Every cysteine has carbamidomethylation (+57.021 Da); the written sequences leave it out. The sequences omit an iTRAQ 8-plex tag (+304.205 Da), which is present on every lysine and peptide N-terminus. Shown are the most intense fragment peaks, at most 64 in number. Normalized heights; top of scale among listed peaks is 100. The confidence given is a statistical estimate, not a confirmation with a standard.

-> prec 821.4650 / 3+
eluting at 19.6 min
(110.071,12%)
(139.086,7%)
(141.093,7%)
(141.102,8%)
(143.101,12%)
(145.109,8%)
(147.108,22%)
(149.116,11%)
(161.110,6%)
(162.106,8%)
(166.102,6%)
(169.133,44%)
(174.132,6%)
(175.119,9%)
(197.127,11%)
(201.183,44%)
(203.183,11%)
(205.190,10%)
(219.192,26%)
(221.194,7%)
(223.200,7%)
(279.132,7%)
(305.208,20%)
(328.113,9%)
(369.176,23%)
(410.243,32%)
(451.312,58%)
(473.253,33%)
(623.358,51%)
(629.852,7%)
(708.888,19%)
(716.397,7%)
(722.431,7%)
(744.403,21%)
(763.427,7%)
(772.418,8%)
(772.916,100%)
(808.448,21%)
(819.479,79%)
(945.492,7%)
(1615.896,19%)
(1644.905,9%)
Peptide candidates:
#1 GSQRPDVLTTGAGVPVGDK [almost certain, 99%]
PTMs: only the fixed ones
Monoisotopic mass: 2461.3750 Da
Intensity explained: 68%
Measured neutral mass: 2461.373 Da
Order not shown by the fragments: G1-D6, V7-T9, T10-G11, G17-D18
Labelled peaks: 772.916 b13 2+, 819.479 y5, 451.312 y1, 623.358 y3, 169.133 internal VP-CO, 473.253 b6 2+, 410.243 y5 2+, 369.176 internal PVGD, 808.448 y14-NH3 2+, 744.403 b12 2+, 305.208 tag ion, 708.888 b11 2+, 1615.896 y14-NH3, 197.127 internal VP, 722.431 y4, 629.852 b9 2+, 945.492 b6, 716.397 b4-NH3

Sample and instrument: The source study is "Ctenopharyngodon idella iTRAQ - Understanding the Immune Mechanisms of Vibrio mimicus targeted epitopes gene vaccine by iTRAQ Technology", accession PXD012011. Source organism: Ctenopharyngodon idella. The peptides result from digestion with trypsin. The instrument was Q Exactive.